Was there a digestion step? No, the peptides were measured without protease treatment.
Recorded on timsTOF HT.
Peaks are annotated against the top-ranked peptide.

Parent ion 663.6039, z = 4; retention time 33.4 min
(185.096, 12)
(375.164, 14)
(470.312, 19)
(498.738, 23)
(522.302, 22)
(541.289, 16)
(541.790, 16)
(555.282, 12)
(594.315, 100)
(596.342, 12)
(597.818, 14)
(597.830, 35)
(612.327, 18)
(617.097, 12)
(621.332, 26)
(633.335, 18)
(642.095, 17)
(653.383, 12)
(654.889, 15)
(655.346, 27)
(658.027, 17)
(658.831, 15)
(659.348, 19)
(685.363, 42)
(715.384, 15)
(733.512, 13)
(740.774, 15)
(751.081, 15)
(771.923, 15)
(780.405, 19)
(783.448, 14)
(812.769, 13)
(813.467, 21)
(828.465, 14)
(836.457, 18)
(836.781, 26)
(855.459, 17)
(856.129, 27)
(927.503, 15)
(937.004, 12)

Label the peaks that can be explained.
522.302 y4; 685.363 y5 +Y; 813.467 y6 +K; 927.503 y7 +N; 594.315 y9++ +PY; 658.831 y10++ +E; 715.384 y11++ +L; 771.923 y12++ +L; 828.465 y13++ +L; 812.769 y20+++; 836.457 y21+++ +A; 855.459 y22+++ +G; 780.405 b8; 498.738 b10++ +TD; 555.282 b11++ +L; 659.348 p-NH3++++; 375.164 PYN internal

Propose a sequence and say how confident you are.
SGAGEHLKTDLLLEPYNKYRFLS
Estimated probability: 99%

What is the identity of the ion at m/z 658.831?
The peak at m/z 658.831 is assigned to y10++, which represents the last 10 residues (EPYNKYRFLS), charge 2+.

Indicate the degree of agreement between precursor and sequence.
With a calculated m/z of 663.6012, the error comes to +4.1 ppm.

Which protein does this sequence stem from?
Myosin-9 (Myh9, Q8VDD5), residues 282 to 304.

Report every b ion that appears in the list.
b8, b10 and b11.